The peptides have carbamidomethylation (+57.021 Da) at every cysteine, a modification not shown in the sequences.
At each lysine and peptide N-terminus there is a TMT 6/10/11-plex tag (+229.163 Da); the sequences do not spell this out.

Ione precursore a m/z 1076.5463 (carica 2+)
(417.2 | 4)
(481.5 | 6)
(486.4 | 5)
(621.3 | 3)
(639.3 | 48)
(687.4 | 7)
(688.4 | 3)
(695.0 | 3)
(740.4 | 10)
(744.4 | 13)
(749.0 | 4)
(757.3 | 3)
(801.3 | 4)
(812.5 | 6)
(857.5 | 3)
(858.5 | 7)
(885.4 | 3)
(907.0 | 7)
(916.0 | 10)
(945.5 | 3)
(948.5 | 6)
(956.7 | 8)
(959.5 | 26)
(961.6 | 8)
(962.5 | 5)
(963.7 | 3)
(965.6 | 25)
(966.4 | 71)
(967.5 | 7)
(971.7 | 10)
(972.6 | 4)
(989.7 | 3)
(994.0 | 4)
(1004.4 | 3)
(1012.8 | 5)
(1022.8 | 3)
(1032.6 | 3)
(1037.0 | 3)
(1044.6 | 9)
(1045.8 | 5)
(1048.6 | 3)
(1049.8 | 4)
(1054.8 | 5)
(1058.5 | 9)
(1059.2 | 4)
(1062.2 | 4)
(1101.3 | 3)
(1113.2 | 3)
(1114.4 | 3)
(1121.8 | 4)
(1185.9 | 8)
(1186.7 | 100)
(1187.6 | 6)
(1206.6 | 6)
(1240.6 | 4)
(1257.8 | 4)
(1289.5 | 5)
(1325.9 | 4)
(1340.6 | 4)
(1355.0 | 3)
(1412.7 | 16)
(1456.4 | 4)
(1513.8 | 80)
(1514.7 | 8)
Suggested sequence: QQPTQFINPETPGYVGF (90%)
PTMs: only the fixed ones | Chemical formula: C97[13C]4H147N22[15N]O29 | Mass error: -2.7 ppm | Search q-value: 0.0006 | Neutral mass: 2151.078 Da
What each peak is:
639.3 y(6)+
740.4 y(7)+
966.4 y(9)+
1340.6 y(12)+
486.4 b(2)+
812.5 b(5)+
959.5 b(6)+
1186.7 b(8)+
1412.7 b(10)+
1513.8 b(11)+
621.3 y(6)-H2O+
948.5 y(9)-H2O+
1044.6 a(7)+
967.5 y(9)+ 13C
1187.6 b(8)+ 13C
1514.7 b(11)+ 13C

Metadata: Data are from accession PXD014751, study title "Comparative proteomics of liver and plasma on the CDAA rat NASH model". In terms of species, the sample is from Rattus norvegicus. The sample: strain: Han Wistar (RjHan:WI); time: 12 weeks on diet; diet: CDAA and CSAA animals mixed in one TMT plex. Proteolysis was carried out with trypsin. Fragmentation was carried out by CID, with Orbitrap Fusion Lumos as the instrument. Fragments were measured at unit resolution, so match them within 0.5 m/z.